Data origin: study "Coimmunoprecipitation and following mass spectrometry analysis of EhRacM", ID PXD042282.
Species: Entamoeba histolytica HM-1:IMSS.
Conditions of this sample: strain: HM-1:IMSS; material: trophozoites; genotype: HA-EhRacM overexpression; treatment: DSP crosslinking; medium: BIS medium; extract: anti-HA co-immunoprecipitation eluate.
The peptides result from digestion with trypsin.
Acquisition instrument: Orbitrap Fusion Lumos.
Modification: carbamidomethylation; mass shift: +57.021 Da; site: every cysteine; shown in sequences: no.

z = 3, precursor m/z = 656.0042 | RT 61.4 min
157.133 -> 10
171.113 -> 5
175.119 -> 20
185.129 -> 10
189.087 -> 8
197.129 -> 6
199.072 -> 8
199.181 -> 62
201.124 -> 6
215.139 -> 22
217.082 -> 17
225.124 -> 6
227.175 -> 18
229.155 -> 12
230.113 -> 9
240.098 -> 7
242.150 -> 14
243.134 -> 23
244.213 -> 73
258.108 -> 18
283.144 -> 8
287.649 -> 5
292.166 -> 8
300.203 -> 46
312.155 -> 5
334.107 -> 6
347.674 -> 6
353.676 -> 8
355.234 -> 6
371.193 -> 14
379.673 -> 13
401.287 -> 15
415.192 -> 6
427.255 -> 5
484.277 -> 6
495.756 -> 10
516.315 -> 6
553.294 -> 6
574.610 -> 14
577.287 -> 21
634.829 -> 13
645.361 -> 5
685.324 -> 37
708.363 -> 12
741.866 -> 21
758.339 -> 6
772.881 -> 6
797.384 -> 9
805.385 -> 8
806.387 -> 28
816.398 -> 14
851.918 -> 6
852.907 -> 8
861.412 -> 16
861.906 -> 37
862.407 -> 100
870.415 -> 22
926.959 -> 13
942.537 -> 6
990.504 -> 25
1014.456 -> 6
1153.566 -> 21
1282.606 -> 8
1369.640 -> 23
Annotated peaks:
- 175.119: y1 +R
- 401.287: y3 +LI
- 516.315: y4 +D
- 645.361: y5 +E
- 805.385: y6 +C
- 862.407: y7 +G
- 990.504: y8 +K
- 495.756: y8++
- 1153.566: y9 +Y
- 577.287: y9++
- 1282.606: y10 +E
- 1369.640: y11 +S
- 685.324: y11++
- 741.866: y12++ +I
- 806.387: y13++ +E
- 870.415: y14++ +Q
- 926.959: y15++ +L
- 227.175: b2 +IL
- 355.234: b3 +Q
- 484.277: b4 +E
- 797.384: y13-H2O++
- 861.412: y14-H2O++
- 861.906: y14-NH3++
- 199.181: a2
- 189.087: internal SE-CO
- 199.072: internal SE-H2O
- 201.124: internal IS
- 215.139: internal EI-CO
- 217.082: internal SE
- 225.124: internal EI-H2O
- 230.113: internal QE-CO
- 240.098: internal QE-H2O
- 242.150: internal LQ
- 243.134: internal EI
- 258.108: internal QE
- 292.166: internal YK
- 371.193: internal LQE
Peptide: ILQEISEYKGCEDLIR
Assignment confidence: almost certain, 99%
Also possible: none
Molecular formula: C85H140N22O29S; Calculated monoisotopic mass: 1964.9877 Da; Error: +1.5 ppm; Share of listed intensity explained: 69%; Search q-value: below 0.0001; Organism: Entamoeba histolytica; Precursor neutral mass: 1964.991 Da